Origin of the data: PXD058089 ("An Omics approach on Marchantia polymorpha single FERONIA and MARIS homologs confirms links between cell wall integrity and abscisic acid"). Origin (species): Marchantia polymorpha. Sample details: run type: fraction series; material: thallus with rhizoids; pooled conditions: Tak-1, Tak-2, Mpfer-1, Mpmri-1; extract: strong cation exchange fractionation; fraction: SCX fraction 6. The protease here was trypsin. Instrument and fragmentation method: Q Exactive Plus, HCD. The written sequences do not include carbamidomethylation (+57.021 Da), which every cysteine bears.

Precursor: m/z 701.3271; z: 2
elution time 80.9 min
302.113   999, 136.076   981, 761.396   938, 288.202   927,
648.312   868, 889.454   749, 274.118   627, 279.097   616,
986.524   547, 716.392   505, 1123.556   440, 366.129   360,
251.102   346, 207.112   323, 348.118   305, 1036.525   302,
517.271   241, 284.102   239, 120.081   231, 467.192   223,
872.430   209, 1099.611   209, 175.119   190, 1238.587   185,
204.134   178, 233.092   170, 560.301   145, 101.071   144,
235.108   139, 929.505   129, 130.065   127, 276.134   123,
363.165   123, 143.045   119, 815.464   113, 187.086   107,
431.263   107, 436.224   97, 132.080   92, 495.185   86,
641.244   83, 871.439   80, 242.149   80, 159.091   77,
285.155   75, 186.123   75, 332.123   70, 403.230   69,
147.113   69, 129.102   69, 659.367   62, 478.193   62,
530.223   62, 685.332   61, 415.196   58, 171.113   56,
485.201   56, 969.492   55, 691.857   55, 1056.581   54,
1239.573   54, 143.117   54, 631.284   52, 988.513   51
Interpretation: YDSFQIMNDIR - firm, 99%
Monoisotopic mass: 1400.6395 Da | Mass error: +0.1 ppm | Matched intensity: 61% | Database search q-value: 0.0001 | Protein: ABM domain-containing protein (AXG93_4003s1210, A0A176W995) | Organism: Marchantia polymorpha | Observed mass: 1400.640 Da | Order not shown by the fragments: none
Labelled peaks: {"101.071": "imm Q", "120.081": "imm F", "136.076": "imm Y", "175.119": "y1", "207.112": "int. SF-CO", "235.108": "int. SF", "242.149": "int. QI", "251.102": "a2", "276.134": "int. FQ", "279.097": "b2", "288.202": "y2", "348.118": "b3-H2O", "363.165": "int. SFQ", "366.129": "b3", "403.230": "y3", "436.224": "y7-H2O 2+", "478.193": "int. DSFQ", "495.185": "b4-H2O", "517.271": "y4", "631.284": "y5-NH3", "648.312": "y5", "761.396": "y6", "871.439": "y7-H2O", "872.430": "y7-NH3", "889.454": "y7", "1036.525": "y8", "1123.556": "y9", "1238.587": "y10"}